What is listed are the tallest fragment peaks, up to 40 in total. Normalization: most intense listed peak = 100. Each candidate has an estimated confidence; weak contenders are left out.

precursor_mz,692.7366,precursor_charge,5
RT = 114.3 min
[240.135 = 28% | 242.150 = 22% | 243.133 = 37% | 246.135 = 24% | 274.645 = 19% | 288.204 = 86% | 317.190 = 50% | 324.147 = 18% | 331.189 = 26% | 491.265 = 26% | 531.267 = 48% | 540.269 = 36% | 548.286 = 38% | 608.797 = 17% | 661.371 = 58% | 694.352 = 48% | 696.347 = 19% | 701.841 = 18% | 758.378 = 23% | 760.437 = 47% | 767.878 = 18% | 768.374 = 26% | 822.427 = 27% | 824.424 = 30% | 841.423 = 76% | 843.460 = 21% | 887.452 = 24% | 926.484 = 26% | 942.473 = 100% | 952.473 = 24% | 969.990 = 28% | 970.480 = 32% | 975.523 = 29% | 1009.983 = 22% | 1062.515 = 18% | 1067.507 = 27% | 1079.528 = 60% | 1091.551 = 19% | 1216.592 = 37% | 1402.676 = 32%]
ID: YPIEHGIVTNW[+15.9949]DDMEKIWHHTFYNELR 55%; or YPIEH[+15.9949]GIVTNWDDMEKIWHHTFYNELR 15%; or YPIEHGIVTNWDDM[+15.9949]EKIWHHTFYNELR 10%; or YP[+15.9949]IEHGIVTNWDDMEKIWHHTFYNELR 10%
The doubt is over which residue is modified.
Peak labels for the leading candidate:
mz,ion
288.20,y2
694.35,y5
841.42,y6
942.47,y7
1079.53,y8
540.27,y8^2
1216.59,y9
608.80,y9^2
1402.68,y10
701.84,y10^2
758.38,y11^2
822.43,y12^2
952.47,y14^2
1009.98,y15^2
1067.51,y16^2
1062.52,y8-NH3
531.27,y8-H2O^2
243.13,internal-IE
324.15,internal-WH

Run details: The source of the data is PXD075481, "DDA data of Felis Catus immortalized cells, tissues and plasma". This one is from Felis catus. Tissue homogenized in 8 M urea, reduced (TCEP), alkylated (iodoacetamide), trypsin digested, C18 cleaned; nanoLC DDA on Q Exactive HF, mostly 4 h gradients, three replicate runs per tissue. Sample details: material: brain tissue; health: healthy. The peptides result from digestion with trypsin. Fragmentation was carried out by HCD, with Q Exactive HF as the instrument.